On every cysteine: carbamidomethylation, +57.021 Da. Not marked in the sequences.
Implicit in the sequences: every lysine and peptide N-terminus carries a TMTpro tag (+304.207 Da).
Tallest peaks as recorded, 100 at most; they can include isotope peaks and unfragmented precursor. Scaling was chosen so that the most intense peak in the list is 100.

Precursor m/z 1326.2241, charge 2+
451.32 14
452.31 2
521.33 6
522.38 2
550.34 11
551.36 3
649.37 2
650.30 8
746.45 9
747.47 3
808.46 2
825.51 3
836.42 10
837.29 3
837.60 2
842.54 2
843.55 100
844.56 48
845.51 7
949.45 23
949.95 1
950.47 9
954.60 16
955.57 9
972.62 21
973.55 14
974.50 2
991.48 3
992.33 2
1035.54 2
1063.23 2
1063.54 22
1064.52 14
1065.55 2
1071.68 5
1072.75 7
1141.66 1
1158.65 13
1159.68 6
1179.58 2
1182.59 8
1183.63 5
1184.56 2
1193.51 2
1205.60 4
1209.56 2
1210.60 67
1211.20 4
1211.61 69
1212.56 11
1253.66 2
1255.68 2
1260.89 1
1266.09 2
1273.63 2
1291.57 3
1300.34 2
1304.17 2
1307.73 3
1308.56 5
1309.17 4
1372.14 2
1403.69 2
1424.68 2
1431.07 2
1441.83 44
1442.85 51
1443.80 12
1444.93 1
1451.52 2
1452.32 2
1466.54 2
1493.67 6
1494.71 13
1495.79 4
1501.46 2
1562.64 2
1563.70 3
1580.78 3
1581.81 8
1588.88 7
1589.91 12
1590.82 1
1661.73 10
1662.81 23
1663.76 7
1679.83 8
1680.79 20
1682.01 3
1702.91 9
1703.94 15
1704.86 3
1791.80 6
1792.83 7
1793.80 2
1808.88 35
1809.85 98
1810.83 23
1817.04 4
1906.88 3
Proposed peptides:
  TDEWINFPWSVEPPVVK (almost certain)
PTMs: only the fixed ones
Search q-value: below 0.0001
Protein match: Xanthine-guanine phosphoribosyltransferase (KY5_4219, A0A291QCL4)
Residues: 141-157
Neutral mass: 2650.434 Da
Annotated peaks:
y1 451.32
y1 13C 452.31
b2 521.33
b2 13C 522.38
y2 550.34
y2 13C 551.36
y3 649.37
b3 650.30
y4 746.45
y4 13C 747.47
y5-H2O 825.51
b4 836.42
b4 13C 837.29
y5 843.55
y5 13C 844.56
b5 949.45
y6-H2O 954.60
y6 972.62
y6 13C 973.55
b6 1063.54
b6 13C 1064.52
y7 1071.68
y8 1158.65
y8 13C 1159.68
a7 1182.59
b7 1210.60
b8 1307.73
y10 1441.83
b9 1493.67
b10-NH3 1563.70
b10 1580.78
y11 1588.88
b11-H2O 1661.73
b11-NH3 1662.81
b11-NH3 13C 1663.76
b11 1679.83
y12 1702.91
b12-NH3 1791.80
b12-NH3 13C 1792.83
b12 1808.88

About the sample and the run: The origin of the sample is Streptomyces formicae. Cleavage enzyme: trypsin. MS2 spectra: CID, acquired on Orbitrap Eclipse. The fragment scans are low resolution (about ±0.5 m/z).